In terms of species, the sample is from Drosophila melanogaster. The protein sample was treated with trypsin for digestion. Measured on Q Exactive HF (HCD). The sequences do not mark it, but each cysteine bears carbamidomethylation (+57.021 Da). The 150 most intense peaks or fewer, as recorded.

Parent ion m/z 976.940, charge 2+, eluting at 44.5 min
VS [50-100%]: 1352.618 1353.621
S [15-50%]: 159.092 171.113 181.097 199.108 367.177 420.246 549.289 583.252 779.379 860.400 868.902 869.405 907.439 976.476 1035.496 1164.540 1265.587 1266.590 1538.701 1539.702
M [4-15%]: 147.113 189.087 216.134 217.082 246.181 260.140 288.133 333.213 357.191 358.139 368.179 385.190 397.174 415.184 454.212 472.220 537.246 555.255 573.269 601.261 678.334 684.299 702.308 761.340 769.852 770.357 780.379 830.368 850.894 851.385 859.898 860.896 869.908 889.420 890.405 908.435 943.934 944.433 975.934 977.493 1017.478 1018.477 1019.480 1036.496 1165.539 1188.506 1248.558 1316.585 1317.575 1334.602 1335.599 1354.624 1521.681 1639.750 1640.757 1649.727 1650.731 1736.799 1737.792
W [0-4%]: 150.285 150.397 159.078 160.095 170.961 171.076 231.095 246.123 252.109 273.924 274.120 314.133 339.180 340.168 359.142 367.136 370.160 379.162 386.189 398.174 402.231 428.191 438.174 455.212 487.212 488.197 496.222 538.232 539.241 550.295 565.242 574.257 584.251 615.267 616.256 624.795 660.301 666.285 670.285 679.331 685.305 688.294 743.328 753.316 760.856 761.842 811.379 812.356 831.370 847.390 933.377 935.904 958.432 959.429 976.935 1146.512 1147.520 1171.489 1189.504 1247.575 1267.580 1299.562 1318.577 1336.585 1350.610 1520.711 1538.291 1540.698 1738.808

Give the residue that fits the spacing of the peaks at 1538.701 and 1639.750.
Taking the difference yields 101.049, in agreement with threonine (T), residue mass 101.048.

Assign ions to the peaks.
mz,ion
147.113,y1
159.092,imm. W
160.095,imm. W+i
171.113,PT-CO internal
181.097,PT-H2O internal
189.087,a2
199.108,PT internal
217.082,b2
246.123,WS-CO internal
246.181,y2
260.140,TW-CO internal
274.120,WS internal
288.133,TW internal
314.133,b3
333.213,y3
367.177,PTW-H2O internal
368.179,PTW-H2O internal+i
385.190,PTW internal
397.174,b4-H2O
398.174,b4-H2O+i
402.231,y4-H2O
415.184,b4
420.246,y4
472.220,PTWS internal
487.212,TEQQ internal
488.197,QTEE internal
549.289,y5
550.295,y5+i
573.269,a5
574.257,y10-NH3^2
583.252,b5-H2O
584.251,b5-H2O+i
601.261,b5
660.301,a6
670.285,b6-H2O
678.334,y6
688.294,b6
702.308,PTWSTE internal
761.340,y13-NH3^2
761.842,y13-NH3^2+i
769.852,y13^2
770.357,y13^2+i
779.379,y7
780.379,y7+i
811.379,y14-H2O^2
859.898,y15-H2O^2
860.400,y15-H2O^2+i
860.896,y15-H2O^2+2i
868.902,y15^2
869.405,y15^2+i
869.908,y15^2+2i
889.420,y8-H2O
890.405,y8-NH3
907.439,y8
908.435,y8+i
976.935,p^2
1017.478,y9-H2O
1018.477,y9-NH3
1019.480,y9-NH3+i
1035.496,y9
1036.496,y9+i
1147.520,y10-NH3
1164.540,y10
1165.539,y10+i
1247.575,y11-H2O
1248.558,y11-NH3
1265.587,y11
1266.590,y11+i
1334.602,y12-H2O
1335.599,y12-NH3
1352.618,y12
1353.621,y12+i
1354.624,y12+2i
1521.681,y13-NH3
1538.701,y13
1539.702,y13+i
1540.698,y13+2i
1639.750,y14
1640.757,y14+i
1736.799,y15
1737.792,y15+i
1738.808,y15+2i

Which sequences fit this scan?
SEPTWSTEQQTEESSVK
P(correct): 99%